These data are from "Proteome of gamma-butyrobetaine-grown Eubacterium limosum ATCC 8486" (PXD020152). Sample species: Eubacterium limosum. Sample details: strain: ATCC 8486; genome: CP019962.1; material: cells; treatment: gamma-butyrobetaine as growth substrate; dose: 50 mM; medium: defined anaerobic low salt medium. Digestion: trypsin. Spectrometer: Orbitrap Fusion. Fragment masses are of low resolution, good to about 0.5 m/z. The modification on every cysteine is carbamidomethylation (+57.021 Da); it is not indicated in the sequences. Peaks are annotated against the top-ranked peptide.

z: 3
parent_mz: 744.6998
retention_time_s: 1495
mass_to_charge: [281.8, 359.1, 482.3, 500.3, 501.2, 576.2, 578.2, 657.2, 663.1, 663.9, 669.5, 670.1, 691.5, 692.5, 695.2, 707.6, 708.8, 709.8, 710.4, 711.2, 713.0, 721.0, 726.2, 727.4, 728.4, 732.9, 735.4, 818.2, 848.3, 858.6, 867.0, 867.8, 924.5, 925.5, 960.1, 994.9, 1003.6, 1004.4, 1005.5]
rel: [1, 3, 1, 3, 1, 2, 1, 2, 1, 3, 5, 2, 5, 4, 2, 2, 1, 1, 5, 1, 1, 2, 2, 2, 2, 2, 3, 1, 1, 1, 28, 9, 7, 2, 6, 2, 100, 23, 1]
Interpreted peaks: 500.3 = b5, 501.2 = b5 13C, 669.5 = y19+++, 867.0 = y16++, 924.5 = y17++, 960.1 = y18++, 1003.6 = y19++
Peptide candidates:
  LISADPNGANKSSEECVEIAK: good, 90%
Modifications: only the fixed ones
Elemental formula: C92H154N26O36S
Theoretical neutral mass: 2231.0740 Da
Precursor error: +1.6 ppm
Explained intensity: 62%
Cleavages seen: 4 of 20
Source protein: Acetyl-CoA decarbonylase/synthase complex subunit delta (acsD, A0AAC9QTQ6)
Location: 93-113
Protein's organism: Eubacterium limosum
Precursor neutral mass: 2231.078 Da